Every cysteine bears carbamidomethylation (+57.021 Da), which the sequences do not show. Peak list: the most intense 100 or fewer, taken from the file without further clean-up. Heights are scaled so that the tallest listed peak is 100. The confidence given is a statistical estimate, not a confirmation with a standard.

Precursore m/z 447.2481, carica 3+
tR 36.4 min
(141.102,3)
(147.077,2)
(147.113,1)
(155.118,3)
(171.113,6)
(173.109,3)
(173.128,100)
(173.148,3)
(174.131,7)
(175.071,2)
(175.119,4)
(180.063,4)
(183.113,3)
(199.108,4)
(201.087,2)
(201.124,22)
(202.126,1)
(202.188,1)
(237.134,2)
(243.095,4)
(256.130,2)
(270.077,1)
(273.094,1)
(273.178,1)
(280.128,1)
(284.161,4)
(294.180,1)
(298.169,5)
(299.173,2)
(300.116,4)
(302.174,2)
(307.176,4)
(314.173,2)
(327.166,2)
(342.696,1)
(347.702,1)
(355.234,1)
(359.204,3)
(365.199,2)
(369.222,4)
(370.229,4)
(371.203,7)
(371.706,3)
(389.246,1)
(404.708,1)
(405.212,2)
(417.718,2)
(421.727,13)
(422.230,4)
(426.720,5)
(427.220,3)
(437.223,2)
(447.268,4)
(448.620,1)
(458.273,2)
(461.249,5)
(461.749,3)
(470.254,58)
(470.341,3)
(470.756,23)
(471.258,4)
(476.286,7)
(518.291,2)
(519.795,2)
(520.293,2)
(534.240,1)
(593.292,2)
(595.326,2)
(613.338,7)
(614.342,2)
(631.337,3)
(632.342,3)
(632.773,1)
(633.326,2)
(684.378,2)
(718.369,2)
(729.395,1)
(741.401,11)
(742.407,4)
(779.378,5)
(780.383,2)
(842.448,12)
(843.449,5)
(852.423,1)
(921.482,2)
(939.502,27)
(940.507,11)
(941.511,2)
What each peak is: 173.128 -> a2; 470.254 -> y9(2+); 939.502 -> y9; 470.756 -> y9(2+) M+1; 201.124 -> b2; 421.727 -> y8(2+); 842.448 -> y8; 940.507 -> y9 M+1; 741.401 -> y7; 613.338 -> y5; 371.203 -> y7(2+); 476.286 -> y4; 174.131 -> a2 M+1; 171.113 -> PT-CO internal; 843.449 -> y8 M+1; 298.169 -> y5-H2O(2+); 461.249 -> y9-H2O(2+); 175.119 -> y1; 742.407 -> y7 M+1; 199.108 -> PT internal; 422.230 -> y8(2+) M+1; 284.161 -> b3-H2O; 307.176 -> y5(2+); 471.258 -> y9(2+) M+2; 461.749 -> y9-H2O(2+) M+1; 183.113 -> b2-H2O; 371.706 -> y7(2+) M+1; 327.166 -> PTGA internal; 595.326 -> y5-H2O; 614.342 -> y5 M+1; 519.795 -> y10(2+); 458.273 -> y4-H2O; 941.511 -> y9 M+2; 302.174 -> b3; 520.293 -> y10(2+) M+1; 684.378 -> y6; 256.130 -> PTG internal; 921.482 -> y9-H2O; 202.126 -> b2 M+1; 389.246 -> y3; 342.696 -> y6(2+)
Plausible peptides:
1. TVTVPTGAHSTIR [0.99]
Elemental formula: C57H98N18O19
Mass error: -2.3 ppm
Backbone bonds with an ion: 10 of 12
Protein: CAHS11 (RvY_12773-1, A0A1D1VMX5)
Organism: Ramazzottius varieornatus
Measured neutral mass: 1338.722 Da
Order not shown by the fragments: T1-V2, T11-I12

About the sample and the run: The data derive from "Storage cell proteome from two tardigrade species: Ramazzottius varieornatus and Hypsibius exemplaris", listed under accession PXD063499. The study covers Ramazzottius varieornatus and Hypsibius exemplaris. Experimental condition: material: storage cells; treatment: starved 48 h. Protein cleavage by trypsin. The instrument in this experiment was Orbitrap Exploris 480; ions were fragmented by HCD.